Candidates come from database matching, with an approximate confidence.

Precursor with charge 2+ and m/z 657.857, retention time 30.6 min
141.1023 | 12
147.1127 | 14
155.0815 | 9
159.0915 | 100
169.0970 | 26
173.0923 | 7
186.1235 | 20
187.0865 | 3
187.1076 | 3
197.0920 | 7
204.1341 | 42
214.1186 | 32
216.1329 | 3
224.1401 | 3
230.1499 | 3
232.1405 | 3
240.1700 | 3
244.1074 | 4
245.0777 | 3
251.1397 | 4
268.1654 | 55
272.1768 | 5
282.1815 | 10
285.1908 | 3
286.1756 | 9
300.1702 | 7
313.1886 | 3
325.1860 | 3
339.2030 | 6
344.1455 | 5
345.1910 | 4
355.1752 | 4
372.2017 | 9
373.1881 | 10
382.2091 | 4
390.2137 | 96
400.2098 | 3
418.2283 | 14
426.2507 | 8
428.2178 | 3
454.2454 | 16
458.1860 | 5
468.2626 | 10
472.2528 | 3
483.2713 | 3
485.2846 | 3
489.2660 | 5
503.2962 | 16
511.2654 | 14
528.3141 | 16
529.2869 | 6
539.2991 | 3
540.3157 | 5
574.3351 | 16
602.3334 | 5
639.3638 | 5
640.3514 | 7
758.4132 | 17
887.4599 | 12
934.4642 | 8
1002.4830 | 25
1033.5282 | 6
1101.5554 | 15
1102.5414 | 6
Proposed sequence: PAIVSMNIAPSSK
ID confidence: 0.65
Alternative assignments: anything else (0.35)
Measured neutral mass: 1313.699 Da
Ion assignments:
141.1023  a2
147.1127  y1
169.0970  b2
216.1329  y2-H2O
282.1815  b3
418.2283  y4
489.2660  y5
934.4642  y9
1033.5282  y10

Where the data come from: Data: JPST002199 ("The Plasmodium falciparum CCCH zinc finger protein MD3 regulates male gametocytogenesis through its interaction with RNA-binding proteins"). Conditions of this sample: organism: Plasmodium falciparum. The protease used was trypsin. Fragment ions were generated by HCD.